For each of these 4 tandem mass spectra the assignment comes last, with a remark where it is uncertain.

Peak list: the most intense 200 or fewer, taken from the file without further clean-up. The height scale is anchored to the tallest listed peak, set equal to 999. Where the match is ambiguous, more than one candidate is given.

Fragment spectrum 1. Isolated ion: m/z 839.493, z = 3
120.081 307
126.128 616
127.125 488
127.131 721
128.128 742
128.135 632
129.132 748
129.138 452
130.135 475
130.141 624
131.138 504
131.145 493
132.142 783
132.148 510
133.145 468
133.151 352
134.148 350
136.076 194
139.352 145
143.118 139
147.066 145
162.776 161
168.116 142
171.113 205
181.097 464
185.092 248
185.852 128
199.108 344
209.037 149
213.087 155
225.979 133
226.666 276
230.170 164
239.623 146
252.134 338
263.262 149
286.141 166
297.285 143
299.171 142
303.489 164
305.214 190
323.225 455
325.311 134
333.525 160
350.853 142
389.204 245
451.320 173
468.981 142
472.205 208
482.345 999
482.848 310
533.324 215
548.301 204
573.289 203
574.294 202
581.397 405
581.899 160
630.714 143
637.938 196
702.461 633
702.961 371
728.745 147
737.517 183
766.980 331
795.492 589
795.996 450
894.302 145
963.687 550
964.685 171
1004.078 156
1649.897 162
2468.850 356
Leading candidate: (+304.21)-K(+304.21)IIPTLEEGLQLPSPTAT 0.99
Mods: a TMTpro tag on the N-terminus and a TMTpro tag on K1; Elemental formula: C102[13C]14H196N22[15N]4O34
Annotation: 126.128 (reporter ion), 127.125 (reporter ion), 127.131 (reporter ion), 128.128 (reporter ion), 128.135 (reporter ion), 129.132 (reporter ion), 129.138 (reporter ion), 130.135 (reporter ion), 130.141 (reporter ion), 131.138 (reporter ion), 131.145 (reporter ion), 132.142 (reporter ion), 132.148 (reporter ion), 133.145 (reporter ion), 133.151 (reporter ion), 134.148 (reporter ion), 286.141 (internal SPT), 299.171 (internal GLQ), 305.214 (whole tag), 389.204 (y4+), 482.345 (b3++), 482.848 (b3++ M+1), 573.289 (y6+), 581.397 (b5++), 581.899 (b5++ M+1), 637.938 (b6++), 702.461 (b7++), 702.961 (b7++ M+1), 737.517 (b1+), 766.980 (b8++), 795.492 (b9++), 795.996 (b9++ M+1), 963.687 (b3+), 964.685 (b3+ M+1)

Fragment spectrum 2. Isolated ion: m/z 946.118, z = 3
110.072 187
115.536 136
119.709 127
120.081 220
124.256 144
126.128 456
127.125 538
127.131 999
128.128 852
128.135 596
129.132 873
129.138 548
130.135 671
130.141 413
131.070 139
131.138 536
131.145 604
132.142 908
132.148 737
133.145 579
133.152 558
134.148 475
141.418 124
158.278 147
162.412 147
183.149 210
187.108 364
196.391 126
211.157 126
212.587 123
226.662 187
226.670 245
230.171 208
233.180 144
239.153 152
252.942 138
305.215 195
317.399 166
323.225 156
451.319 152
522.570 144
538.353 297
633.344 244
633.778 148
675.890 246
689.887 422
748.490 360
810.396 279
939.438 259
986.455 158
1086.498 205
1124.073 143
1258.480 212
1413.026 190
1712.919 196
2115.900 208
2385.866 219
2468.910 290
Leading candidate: (+304.21)-GGEFDEFVNDDTDDDLPISK(+304.21) 0.90
Mods: a TMTpro tag on the N-terminus and a TMTpro tag on K20; Elemental formula: C111[13C]14H188N24[15N]4O46
Annotation: 120.081 (immonium F), 126.128 (reporter ion), 127.125 (reporter ion), 127.131 (reporter ion), 128.128 (reporter ion), 128.135 (reporter ion), 129.132 (reporter ion), 129.138 (reporter ion), 130.135 (reporter ion), 130.141 (reporter ion), 131.138 (reporter ion), 131.145 (reporter ion), 132.142 (reporter ion), 132.148 (reporter ion), 133.145 (reporter ion), 133.152 (reporter ion), 134.148 (reporter ion), 305.215 (whole tag), 451.319 (y1+), 538.353 (y2+), 748.490 (y4+), 810.396 (b5+), 939.438 (b6+), 1086.498 (b7+)

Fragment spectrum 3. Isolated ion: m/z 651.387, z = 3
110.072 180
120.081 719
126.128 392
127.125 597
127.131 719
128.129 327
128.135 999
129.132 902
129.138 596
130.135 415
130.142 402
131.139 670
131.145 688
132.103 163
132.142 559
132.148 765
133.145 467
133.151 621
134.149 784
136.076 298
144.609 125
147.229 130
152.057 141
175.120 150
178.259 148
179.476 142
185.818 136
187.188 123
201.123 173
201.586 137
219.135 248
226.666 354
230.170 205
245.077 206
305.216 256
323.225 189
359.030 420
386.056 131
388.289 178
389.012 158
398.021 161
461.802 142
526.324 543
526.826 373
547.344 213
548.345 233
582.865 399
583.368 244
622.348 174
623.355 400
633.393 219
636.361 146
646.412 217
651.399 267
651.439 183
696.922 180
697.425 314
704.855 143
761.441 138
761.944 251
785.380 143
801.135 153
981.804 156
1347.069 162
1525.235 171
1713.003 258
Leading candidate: (+304.21)-AK(+304.21)NEILDEVISL 0.99
Mods: a TMTpro tag on the N-terminus and a TMTpro tag on K2; Elemental formula: C75[13C]14H152N16[15N]4O27
Annotation: 126.128 (reporter ion), 127.125 (reporter ion), 127.131 (reporter ion), 128.129 (reporter ion), 128.135 (reporter ion), 129.132 (reporter ion), 129.138 (reporter ion), 130.135 (reporter ion), 130.142 (reporter ion), 131.139 (reporter ion), 131.145 (reporter ion), 132.142 (reporter ion), 132.148 (reporter ion), 133.145 (reporter ion), 133.151 (reporter ion), 134.149 (reporter ion), 201.123 (y2-H2O+), 219.135 (y2+), 305.216 (whole tag), 461.802 (b3++), 526.324 (b4++), 526.826 (b4++ M+1), 582.865 (b5++), 583.368 (b5++ M+1), 696.922 (b7++), 761.441 (b8++), 761.944 (b8++ M+1)

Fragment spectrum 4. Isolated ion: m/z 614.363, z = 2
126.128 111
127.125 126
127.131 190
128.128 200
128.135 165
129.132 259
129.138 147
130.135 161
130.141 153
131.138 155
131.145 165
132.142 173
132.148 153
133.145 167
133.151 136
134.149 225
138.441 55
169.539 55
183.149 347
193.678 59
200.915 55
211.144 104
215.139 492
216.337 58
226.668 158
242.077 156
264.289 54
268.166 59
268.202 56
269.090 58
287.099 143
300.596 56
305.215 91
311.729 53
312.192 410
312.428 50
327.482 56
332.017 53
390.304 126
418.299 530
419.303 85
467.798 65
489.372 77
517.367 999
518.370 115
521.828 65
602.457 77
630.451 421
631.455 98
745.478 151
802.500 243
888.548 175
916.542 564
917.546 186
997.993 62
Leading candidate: (+304.21)-IGGGIDVPVP 0.35
Annotation: 126.128 (reporter ion), 127.125 (reporter ion), 127.131 (reporter ion), 128.128 (reporter ion), 128.135 (reporter ion), 129.132 (reporter ion), 129.138 (reporter ion), 130.135 (reporter ion), 130.141 (reporter ion), 131.138 (reporter ion), 131.145 (reporter ion), 132.142 (reporter ion), 132.148 (reporter ion), 133.145 (reporter ion), 133.151 (reporter ion), 134.149 (reporter ion), 215.139 (y2+), 305.215 (whole tag), 312.192 (y3+), 390.304 (a1+), 418.299 (b1+), 419.303 (b1+ M+1), 888.548 (a7+), 916.542 (b7+), 917.546 (b7+ M+1)

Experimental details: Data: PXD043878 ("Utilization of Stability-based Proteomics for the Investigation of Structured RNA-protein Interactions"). Taxon: Homo sapiens. The peptides result from digestion with trypsin. Instrument and fragmentation method: Orbitrap Exploris 480, HCD.